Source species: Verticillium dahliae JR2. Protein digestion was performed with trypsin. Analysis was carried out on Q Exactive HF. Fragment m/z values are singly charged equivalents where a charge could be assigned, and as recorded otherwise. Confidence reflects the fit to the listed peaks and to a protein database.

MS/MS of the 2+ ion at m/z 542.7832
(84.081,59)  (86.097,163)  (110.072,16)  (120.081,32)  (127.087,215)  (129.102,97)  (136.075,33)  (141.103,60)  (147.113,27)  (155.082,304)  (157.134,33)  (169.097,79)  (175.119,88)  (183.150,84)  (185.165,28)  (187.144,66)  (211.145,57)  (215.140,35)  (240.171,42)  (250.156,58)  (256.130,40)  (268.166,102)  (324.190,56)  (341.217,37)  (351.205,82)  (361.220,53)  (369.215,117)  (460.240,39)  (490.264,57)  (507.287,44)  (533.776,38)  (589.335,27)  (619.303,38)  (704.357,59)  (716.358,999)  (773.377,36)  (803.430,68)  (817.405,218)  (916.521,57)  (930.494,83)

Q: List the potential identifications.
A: GPLTPEESVR 0.99

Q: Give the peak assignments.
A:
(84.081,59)[unknown]  (86.097,163)[L/I immonium]  (110.072,16)[unknown]  (120.081,32)[unknown]  (127.087,215)[a2]  (129.102,97)[unknown]  (136.075,33)[unknown]  (141.103,60)[unknown]  (147.113,27)[unknown]  (155.082,304)[b2]  (157.134,33)[unknown]  (169.097,79)[unknown]  (175.119,88)[y1]  (183.150,84)[internal PL-CO]  (185.165,28)[unknown]  (187.144,66)[internal LT-CO]  (211.145,57)[internal PL]  (215.140,35)[internal LT]  (240.171,42)[a3]  (250.156,58)[b3-H2O]  (256.130,40)[unknown]  (268.166,102)[b3]  (324.190,56)[unknown]  (341.217,37)[a4]  (351.205,82)[b4-H2O]  (361.220,53)[y3]  (369.215,117)[b4]  (460.240,39)[unknown]  (490.264,57)[y4]  (507.287,44)[unknown]  (533.776,38)[p-H2O^2]  (589.335,27)[unknown]  (619.303,38)[y5]  (704.357,59)[unknown]  (716.358,999)[y6]  (773.377,36)[unknown]  (803.430,68)[unknown]  (817.405,218)[y7]  (916.521,57)[unknown]  (930.494,83)[y8]

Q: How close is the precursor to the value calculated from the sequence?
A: m/z (calc) = 542.7853; error = -3.9 ppm.